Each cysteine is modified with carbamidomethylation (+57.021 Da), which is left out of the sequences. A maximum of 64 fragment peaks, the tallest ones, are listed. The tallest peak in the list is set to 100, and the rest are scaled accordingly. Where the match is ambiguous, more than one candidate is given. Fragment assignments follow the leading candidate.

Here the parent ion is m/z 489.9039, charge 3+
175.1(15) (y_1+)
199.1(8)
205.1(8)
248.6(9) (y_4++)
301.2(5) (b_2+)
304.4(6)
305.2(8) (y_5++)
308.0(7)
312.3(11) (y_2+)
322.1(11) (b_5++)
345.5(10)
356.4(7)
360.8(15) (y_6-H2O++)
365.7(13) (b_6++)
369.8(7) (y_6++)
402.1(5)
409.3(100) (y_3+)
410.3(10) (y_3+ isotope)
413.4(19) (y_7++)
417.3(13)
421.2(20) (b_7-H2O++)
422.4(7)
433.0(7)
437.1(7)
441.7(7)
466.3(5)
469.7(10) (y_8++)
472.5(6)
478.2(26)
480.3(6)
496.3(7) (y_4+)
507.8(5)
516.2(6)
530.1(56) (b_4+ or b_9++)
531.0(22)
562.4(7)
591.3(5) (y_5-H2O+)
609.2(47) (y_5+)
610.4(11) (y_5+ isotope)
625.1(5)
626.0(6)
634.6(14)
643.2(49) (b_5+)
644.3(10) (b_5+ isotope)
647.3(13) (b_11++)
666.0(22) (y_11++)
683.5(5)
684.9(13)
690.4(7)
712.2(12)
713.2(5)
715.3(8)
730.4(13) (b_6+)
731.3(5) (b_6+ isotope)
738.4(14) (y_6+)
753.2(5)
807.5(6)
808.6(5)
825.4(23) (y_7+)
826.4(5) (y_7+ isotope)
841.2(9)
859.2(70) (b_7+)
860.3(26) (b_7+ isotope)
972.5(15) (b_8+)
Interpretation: HYNDISELSPHR
Confidence in the match: low
Other possibilities: HYNDLSELSPHR (low)
The I/L forms fit the peaks equally well.
Precursor neutral mass: 1466.690 Da

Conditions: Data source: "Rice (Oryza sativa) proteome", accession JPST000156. Taxonomy: Oryza sativa. Sample conditions: material: undifferentiated cultured cells; extract: tryptic digest; fraction: IEF fraction 4. Peptides were generated by digestion with trypsin. These spectra were measured on LTQ Orbitrap. Fragments were measured at unit resolution, so match them within 0.5 m/z.